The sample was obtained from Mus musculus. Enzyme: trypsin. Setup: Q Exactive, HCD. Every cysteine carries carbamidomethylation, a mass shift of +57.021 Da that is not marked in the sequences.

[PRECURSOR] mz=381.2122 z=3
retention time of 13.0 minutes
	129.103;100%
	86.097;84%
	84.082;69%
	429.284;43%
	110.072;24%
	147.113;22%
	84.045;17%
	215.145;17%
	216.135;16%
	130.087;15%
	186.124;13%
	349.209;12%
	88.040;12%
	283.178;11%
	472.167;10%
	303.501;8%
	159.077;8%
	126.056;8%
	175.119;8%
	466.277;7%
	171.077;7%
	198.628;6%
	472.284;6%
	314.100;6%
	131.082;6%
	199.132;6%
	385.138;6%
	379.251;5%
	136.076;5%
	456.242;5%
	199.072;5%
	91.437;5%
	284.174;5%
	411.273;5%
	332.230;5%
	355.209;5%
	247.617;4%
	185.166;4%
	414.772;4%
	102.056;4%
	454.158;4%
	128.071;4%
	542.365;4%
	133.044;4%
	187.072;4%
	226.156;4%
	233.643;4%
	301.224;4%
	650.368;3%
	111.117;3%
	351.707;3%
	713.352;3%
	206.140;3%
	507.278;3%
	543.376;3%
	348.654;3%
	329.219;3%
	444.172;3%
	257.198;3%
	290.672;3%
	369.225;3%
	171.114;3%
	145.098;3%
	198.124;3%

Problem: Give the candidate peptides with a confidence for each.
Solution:
1. KPTEEQPKGK [99%]

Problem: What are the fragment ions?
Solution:
147.113  y1+
332.230  y3+
429.284  y4+
215.145  y4++
226.156  b2+
456.242  b4+
713.352  b6+
129.103  y1-H2O+
130.087  y1-NH3+
186.124  y2-H2O+
411.273  y4-H2O+
84.045  Imm-E-H2O
84.082  Imm-K-NH3
102.056  Imm-E

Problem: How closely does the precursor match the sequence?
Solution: Theory gives m/z 381.2119; the error is then +0.8 ppm.

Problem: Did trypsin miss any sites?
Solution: Yes: after K8 (1 in all).

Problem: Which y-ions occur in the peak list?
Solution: y1, y3 and y4.